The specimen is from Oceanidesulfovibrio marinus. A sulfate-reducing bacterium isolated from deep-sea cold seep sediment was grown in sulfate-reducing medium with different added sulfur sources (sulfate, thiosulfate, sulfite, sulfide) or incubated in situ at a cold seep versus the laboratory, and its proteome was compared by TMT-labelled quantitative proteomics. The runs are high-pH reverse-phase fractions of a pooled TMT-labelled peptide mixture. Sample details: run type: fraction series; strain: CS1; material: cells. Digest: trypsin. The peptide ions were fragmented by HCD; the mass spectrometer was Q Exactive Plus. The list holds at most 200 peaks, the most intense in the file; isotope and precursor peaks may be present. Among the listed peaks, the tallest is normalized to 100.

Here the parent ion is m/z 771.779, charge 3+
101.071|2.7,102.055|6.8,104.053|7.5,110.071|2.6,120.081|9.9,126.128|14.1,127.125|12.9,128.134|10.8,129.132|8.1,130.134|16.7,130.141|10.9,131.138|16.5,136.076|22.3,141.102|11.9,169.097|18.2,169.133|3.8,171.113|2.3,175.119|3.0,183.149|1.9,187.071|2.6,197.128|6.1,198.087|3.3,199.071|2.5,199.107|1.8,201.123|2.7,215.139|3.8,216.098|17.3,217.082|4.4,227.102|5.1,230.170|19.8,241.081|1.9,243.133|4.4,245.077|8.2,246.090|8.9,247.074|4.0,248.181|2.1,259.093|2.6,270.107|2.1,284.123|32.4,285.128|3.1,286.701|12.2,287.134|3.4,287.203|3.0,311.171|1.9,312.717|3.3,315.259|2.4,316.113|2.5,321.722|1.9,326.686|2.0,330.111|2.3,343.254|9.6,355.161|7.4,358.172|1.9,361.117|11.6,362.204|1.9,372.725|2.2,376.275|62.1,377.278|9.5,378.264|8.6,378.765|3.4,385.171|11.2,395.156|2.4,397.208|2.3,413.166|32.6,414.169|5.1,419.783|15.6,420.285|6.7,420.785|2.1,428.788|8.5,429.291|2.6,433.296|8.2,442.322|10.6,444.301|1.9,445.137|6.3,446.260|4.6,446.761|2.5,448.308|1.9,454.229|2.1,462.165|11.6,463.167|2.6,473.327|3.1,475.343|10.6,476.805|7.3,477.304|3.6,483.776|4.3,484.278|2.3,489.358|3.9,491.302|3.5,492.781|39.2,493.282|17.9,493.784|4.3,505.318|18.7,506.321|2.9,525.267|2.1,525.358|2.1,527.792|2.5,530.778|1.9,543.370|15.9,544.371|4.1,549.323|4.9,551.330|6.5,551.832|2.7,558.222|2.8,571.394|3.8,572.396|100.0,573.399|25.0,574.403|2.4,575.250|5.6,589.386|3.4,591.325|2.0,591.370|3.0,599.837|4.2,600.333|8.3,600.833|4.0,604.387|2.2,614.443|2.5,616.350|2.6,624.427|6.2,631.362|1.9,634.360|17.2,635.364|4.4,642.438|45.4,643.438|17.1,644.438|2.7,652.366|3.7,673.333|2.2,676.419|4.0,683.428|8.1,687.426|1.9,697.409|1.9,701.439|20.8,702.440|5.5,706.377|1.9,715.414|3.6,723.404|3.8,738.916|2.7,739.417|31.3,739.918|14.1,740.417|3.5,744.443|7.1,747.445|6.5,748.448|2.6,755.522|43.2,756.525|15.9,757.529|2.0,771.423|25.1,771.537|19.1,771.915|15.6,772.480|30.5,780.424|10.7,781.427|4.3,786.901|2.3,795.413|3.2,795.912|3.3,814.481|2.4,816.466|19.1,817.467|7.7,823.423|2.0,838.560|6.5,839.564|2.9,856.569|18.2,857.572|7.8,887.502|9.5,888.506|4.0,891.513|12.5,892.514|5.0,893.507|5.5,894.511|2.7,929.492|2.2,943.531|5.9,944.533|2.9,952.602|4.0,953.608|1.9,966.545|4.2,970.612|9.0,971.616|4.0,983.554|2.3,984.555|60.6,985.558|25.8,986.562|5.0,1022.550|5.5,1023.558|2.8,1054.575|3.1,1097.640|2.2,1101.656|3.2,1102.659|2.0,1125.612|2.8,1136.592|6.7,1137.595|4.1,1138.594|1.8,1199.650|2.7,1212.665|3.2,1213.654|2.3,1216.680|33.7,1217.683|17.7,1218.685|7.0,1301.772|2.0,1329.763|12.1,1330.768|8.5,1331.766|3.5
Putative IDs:
* (+229.16)-LVTVLTNMDLPADEPVK(+229.16) [99%]
Mods: a TMT 6/10/11-plex tag on the N-terminus and a TMT 6/10/11-plex tag on K17
Calculated monoisotopic mass: 2312.3067 Da
Explained intensity: 66%
Backbone bonds with an ion: 16 of 16
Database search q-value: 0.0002
Observed mass: 2312.315 Da
Order not fixed by the main ion series: none
Explained peaks: 376.275: y1 | 475.343: y2 | 572.396: y3 | 286.701: y3^2+ | 701.439: y4 | 816.466: y5 | 887.502: y6 | 984.555: y7 | 492.781: y7^2+ | 1097.640: y8 | 549.323: y8^2+ | 1212.665: y9 | 343.254: b1 | 442.322: b2 | 543.370: b3 | 642.438: b4 | 755.522: b5 | 856.569: b6 | 970.612: b7 | 1101.656: b8 | 1216.680: b9 | 1329.763: b10 | 683.428: y4-H2O | 966.545: y7-H2O | 483.776: y7-H2O^2+ | 525.358: b3-H2O | 624.427: b4-H2O | 838.560: b6-H2O | 952.602: b7-H2O | 1199.650: b9-NH3 | 315.259: a1 | 614.443: a4 | 1301.772: a10 | 141.102: int. PA-CO | 169.097: int. PA | 169.133: int. PV-CO | 187.071: int. AD | 197.128: int. PV | 198.087: int. TN-H2O | 199.107: int. EP-CO | 201.123: int. VT | 215.139: int. LT | 216.098: int. TN | 217.082: int. DE-CO | 227.102: int. EP | 245.077: int. DE | 246.090: int. NM | 247.074: int. MD | 284.123: int. PAD | 316.113: int. ADE | 361.117: int. NMD | 397.208: int. DLPA | 413.166: int. PADE | 462.165: int. TNMD | 102.055: Imm-E | 104.053: Imm-M | 230.170: cleaved tag | 126.128: tag reporter | 127.125: tag reporter | 128.134: tag reporter | 129.132: tag reporter | 130.134: tag reporter | 130.141: tag reporter | 131.138: tag reporter | 285.128: int. PAD 13C | 287.203: y3^2+ 13C | 377.278: y1 13C | 414.169: int. PADE 13C | 463.167: int. TNMD 13C | 484.278: y7-H2O^2+ 13C | 493.282: y7^2+ 13C | 493.784: y7^2+ 13C2 | 544.371: b3 13C | 573.399: y3 13C | 574.403: y3 13C2 | 643.438: b4 13C | 644.438: b4 13C2 | 702.440: y4 13C | 756.525: b5 13C | 757.529: b5 13C2 | 817.467: y5 13C | 839.564: b6-H2O 13C | 857.572: b6 13C | 888.506: y6 13C | 953.608: b7-H2O 13C | 971.616: b7 13C | 985.558: y7 13C | 986.562: y7 13C2 | 1102.659: b8 13C | 1217.683: b9 13C | 1218.685: b9 13C2 | 1330.768: b10 13C | 1331.766: b10 13C2